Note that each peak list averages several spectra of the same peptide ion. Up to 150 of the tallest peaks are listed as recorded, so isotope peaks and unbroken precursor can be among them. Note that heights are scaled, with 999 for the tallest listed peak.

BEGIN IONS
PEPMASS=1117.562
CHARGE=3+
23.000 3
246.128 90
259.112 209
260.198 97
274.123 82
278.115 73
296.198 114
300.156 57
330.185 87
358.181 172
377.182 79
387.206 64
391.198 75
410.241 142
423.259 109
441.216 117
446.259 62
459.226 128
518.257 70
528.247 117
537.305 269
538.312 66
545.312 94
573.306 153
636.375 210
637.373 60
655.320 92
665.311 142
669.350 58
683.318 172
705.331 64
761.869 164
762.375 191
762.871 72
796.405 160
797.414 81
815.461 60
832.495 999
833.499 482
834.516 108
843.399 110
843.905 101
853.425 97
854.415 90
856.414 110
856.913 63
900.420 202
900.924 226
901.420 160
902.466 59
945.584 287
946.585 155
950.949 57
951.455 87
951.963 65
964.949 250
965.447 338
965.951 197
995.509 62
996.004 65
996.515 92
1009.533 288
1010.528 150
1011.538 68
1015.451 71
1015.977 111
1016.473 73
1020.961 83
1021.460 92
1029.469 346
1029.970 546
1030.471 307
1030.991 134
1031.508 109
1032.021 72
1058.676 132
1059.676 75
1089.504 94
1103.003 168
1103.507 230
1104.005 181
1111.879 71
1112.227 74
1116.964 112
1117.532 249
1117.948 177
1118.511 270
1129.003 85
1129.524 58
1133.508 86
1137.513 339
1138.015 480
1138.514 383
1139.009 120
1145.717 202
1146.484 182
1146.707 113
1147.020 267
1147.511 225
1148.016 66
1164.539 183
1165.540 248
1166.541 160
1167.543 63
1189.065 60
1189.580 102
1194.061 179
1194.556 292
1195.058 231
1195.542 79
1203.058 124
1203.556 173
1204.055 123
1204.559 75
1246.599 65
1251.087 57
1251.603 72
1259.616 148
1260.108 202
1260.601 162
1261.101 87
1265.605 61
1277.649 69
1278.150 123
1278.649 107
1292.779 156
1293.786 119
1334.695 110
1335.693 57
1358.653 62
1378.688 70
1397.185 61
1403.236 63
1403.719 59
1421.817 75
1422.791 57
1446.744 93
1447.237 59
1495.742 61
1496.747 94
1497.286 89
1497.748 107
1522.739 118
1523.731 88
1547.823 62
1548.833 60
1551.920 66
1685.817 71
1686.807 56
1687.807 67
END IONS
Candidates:
  VMVTSHLGRPTEGEY[Nitrosyl]NEEFSLLPVVNYLK [0.90]
Share of listed intensity explained: 37%
Bonds covered: 13 of 28
Protein: Phosphoglycerate kinase (pgk, P0A799)
Taxon: Escherichia coli
Stretches of unproven order: V1-V3, T4-S5, L7-E17, P23-V24, L28-K29
Peaks accounted for:
* 832.495 = y7
* 1029.970 = b18²⁺
* 833.499 = y7 13C
* 965.447 = b17²⁺
* 1030.471 = b18²⁺ 13C
* 1194.556 = b21-H2O²⁺
* 945.584 = y8
* 537.305 = y4
* 1147.020 = b20²⁺
* 1195.058 = b21-H2O²⁺ 13C
* 1147.511 = b20²⁺ 13C
* 636.375 = y5
* 1145.717 = y10
* 965.951 = b17²⁺ 13C
* 1292.779 = y11
* 946.585 = y8 13C
* 573.306 = int PVVNY
* 410.241 = int PVVN
* 1058.676 = y9
* 1293.786 = y11 13C
* 296.198 = int PVV
* 1146.707 = y10 13C
* 423.259 = y3
* 834.516 = y7 13C2
* 260.198 = y2
* 655.320 = b6
* 1021.460 = b18-H2O²⁺ 13C
* 330.185 = b3
* 1020.961 = b18-H2O²⁺
* 377.182 = int VNY
* 1195.542 = b21-H2O²⁺ 13C2
* 391.198 = int NYL
* 1059.676 = y9 13C
* 1421.817 = y12
* 1112.227 = parent-NH3³⁺ 13C
* 1251.603 = b22-H2O²⁺ 13C
* 1111.879 = parent-NH3³⁺
* 518.257 = b5
* 1148.016 = b20²⁺ 13C2
* 538.312 = y4 13C
* 815.461 = y7-NH3
* 637.373 = y5 13C
* 1251.087 = b22-H2O²⁺

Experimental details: Material from Escherichia coli was analysed. Fragmentation was done with HCD.